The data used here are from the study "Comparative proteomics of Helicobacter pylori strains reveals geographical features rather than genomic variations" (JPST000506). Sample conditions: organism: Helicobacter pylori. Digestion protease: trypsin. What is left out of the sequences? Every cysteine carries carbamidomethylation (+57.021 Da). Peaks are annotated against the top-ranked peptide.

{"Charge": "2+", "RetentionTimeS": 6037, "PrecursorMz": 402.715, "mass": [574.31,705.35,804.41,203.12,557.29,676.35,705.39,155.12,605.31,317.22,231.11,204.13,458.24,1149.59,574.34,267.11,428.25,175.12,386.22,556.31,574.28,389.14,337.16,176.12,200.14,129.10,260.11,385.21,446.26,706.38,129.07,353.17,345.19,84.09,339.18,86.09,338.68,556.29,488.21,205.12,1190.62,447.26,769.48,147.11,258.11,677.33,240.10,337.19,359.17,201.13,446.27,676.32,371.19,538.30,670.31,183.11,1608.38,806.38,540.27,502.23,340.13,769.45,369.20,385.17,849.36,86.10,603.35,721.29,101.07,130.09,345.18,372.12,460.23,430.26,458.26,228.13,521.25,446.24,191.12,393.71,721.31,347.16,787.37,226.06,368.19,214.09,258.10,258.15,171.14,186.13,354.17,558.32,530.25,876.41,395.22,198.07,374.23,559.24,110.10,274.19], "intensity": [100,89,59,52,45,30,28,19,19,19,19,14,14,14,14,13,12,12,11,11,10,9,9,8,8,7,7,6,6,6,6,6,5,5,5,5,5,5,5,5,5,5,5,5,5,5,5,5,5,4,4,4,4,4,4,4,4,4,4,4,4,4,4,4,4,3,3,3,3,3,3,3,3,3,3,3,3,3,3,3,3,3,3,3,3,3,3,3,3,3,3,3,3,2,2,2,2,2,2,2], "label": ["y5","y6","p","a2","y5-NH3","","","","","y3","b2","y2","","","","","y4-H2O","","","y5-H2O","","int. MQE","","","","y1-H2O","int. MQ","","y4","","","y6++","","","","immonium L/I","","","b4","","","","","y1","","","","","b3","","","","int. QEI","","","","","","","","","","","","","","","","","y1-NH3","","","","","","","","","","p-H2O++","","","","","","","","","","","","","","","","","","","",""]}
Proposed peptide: VMQEIGK, 0.99
Modifications: none
Formula: C34H61N9O11S
Monoisotopic mass: 803.4211 Da
Explained intensity: 52%
Backbone bonds with an ion: 6 of 6
Observed mass: 803.415 Da
Residues whose order the peaks leave open: none